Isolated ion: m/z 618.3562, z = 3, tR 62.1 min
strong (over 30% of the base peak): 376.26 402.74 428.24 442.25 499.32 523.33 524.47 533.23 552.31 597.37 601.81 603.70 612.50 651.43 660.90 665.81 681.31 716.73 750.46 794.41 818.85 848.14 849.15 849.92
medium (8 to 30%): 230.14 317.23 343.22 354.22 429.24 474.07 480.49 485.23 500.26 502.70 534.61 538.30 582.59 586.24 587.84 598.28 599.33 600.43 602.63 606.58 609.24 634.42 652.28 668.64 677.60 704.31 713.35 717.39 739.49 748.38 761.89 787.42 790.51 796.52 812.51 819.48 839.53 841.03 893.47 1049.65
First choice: [+229.1629]-TSDRDVTVVQFK[+229.1629]
Confidence: 99%
Modifications: a TMT 6/10/11-plex tag on the N-terminus and a TMT 6/10/11-plex tag on K12 | Chemical formula: C76[13C]8H139N19[15N]2O25 | Monoisotopic mass: 1852.0460 Da | Mass error: +0.4 ppm | Cleavages seen: 7 of 11 | Protein match: Retroelement silencing factor 1 (RESF1, Q9HCM1) | Organism: Homo sapiens | Precursor neutral mass: 1852.047 Da
Fragment assignments: y1 at 376.26 | b5++ at 402.74 | y2 at 523.33 | b3 at 533.23 | b8++ at 552.31 | b9++ at 601.81 | p-H2O+++ at 612.50 | y3 at 651.43 | y3 13C at 652.28 | y9++ at 660.90 | b10++ at 665.81 | b11++ at 739.49 | y4 at 750.46 | y11++ at 761.89 | y7 at 1049.65

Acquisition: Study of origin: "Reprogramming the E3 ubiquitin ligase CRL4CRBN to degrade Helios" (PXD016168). Sample from Homo sapiens. Conditions of this sample: run type: fraction series; strain: Jurkat; material: cells; health: T-cell acute lymphoblastic leukemia cell line; time: 4 hours; tmt channels: vehicle (DMSO) x3, ALV1 1 µM, ALV2 1 µM; fraction: 1. Digested with trypsin. Instrument: Orbitrap Fusion Lumos (fragmentation by CID). Low-resolution MS/MS; allow 0.5 m/z on fragment masses.